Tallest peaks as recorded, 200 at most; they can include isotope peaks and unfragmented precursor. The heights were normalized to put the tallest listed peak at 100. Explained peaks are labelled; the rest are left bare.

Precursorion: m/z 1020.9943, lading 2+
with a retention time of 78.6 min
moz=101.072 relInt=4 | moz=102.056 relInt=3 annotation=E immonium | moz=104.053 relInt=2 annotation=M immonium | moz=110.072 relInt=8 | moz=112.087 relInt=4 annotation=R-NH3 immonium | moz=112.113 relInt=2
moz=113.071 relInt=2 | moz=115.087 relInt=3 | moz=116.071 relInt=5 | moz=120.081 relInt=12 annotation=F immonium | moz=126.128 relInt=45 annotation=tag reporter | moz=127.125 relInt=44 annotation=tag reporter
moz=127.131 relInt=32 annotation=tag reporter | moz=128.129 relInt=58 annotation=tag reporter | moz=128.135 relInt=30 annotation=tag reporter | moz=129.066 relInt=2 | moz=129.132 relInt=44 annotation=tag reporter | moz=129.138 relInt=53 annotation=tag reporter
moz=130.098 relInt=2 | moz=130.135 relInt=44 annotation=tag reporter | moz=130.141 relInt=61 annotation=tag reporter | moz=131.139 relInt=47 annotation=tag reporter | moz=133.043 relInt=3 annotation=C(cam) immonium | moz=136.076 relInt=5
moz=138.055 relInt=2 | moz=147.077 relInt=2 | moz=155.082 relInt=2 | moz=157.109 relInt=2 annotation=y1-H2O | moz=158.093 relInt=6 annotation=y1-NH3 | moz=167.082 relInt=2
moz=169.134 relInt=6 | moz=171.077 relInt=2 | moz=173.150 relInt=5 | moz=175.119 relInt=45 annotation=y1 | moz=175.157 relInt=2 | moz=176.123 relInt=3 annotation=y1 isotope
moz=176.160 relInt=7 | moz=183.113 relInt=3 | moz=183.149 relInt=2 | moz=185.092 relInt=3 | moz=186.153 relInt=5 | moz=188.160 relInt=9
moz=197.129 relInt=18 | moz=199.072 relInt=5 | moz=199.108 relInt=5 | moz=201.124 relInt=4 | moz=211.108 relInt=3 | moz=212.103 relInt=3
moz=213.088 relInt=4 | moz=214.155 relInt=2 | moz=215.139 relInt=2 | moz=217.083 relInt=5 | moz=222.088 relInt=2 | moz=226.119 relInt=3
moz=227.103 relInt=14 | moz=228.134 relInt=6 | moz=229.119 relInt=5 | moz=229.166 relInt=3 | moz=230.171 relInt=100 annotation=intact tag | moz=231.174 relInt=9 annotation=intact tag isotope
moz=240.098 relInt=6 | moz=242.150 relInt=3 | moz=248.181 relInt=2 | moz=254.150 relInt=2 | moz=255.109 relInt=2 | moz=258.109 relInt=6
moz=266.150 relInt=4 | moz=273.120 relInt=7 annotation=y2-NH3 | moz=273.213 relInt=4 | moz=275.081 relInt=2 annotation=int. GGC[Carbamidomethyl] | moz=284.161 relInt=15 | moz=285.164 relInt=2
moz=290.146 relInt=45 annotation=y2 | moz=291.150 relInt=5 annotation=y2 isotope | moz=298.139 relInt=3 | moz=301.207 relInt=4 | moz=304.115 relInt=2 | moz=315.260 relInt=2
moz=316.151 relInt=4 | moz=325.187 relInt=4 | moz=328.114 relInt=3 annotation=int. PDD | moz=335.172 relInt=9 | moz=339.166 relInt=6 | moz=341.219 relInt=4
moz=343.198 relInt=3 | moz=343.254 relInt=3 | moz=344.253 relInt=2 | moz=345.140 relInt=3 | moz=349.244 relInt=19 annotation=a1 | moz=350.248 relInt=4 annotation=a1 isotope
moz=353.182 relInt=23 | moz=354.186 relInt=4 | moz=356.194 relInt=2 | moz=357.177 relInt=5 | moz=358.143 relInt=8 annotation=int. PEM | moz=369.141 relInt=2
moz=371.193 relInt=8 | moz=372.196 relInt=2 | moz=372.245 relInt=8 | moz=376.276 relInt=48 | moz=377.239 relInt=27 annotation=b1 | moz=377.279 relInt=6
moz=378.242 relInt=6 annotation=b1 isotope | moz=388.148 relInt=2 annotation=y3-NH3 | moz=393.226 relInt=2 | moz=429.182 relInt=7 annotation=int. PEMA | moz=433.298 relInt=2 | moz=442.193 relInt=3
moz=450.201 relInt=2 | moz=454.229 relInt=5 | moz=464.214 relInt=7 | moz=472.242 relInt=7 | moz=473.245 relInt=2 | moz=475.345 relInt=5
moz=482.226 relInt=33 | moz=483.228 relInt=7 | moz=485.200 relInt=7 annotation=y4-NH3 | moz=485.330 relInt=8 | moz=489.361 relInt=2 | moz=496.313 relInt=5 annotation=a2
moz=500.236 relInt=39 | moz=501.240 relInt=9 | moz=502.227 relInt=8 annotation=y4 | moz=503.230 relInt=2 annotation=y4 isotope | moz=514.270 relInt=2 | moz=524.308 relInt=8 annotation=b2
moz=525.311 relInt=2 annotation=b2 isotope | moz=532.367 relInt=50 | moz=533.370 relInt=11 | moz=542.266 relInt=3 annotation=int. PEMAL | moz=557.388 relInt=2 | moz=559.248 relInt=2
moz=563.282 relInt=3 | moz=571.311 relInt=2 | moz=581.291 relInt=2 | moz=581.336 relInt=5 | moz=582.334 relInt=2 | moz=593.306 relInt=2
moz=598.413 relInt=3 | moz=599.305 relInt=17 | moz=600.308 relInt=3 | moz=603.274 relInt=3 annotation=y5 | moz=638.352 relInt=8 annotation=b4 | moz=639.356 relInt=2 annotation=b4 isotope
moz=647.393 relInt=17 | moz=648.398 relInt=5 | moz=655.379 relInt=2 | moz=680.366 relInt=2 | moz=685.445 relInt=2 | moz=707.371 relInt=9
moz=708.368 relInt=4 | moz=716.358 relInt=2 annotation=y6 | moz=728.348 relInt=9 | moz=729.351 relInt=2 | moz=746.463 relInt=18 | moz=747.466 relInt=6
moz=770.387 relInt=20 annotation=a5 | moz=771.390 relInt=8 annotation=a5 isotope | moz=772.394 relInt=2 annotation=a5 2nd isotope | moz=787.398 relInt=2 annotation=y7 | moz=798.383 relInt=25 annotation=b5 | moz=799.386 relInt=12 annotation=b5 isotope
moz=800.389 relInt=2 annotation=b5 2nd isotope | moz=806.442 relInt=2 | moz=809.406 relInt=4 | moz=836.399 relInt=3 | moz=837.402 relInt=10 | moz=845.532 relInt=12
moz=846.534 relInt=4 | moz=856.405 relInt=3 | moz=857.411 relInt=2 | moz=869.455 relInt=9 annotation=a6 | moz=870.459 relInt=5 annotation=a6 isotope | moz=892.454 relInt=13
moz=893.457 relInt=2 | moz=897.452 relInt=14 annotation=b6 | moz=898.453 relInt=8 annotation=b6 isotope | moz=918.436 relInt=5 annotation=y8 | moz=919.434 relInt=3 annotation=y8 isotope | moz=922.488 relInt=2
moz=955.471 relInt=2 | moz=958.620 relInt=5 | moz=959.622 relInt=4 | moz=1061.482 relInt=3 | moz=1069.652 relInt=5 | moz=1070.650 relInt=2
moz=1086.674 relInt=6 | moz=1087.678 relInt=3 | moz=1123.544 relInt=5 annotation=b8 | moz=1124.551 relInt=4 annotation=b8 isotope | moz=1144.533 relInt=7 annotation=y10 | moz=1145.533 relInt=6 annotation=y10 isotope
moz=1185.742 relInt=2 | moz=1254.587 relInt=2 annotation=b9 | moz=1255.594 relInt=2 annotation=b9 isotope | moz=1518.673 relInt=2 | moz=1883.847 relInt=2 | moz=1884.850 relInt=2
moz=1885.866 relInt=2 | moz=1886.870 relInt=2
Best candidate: [TMT6plex]-FFGGC[Carbamidomethyl]VPEMALTPDDR
Confidence: 0.99
Other possibilities: none
PTMs: a TMT 6/10/11-plex tag on the N-terminus and carbamidomethylation on C5; Formula: C87[13C]4H138N21[15N]O27S2; Monoisotopic mass: 2039.9648 Da; Error: +4.5 ppm; Share of listed intensity explained: 55%; From protein: Methionine--tRNA ligase, cytoplasmic (Mars1, Q68FL6); Residues: 666-681; Stretches of unproven order: P7-E8, P13-D14

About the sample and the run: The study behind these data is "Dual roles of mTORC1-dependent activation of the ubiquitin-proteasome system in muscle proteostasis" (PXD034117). Derived from Mus musculus. Sample conditions: material: skeletal muscle. Proteins were proteolysed with trypsin. The instrument in this experiment was Q Exactive HF.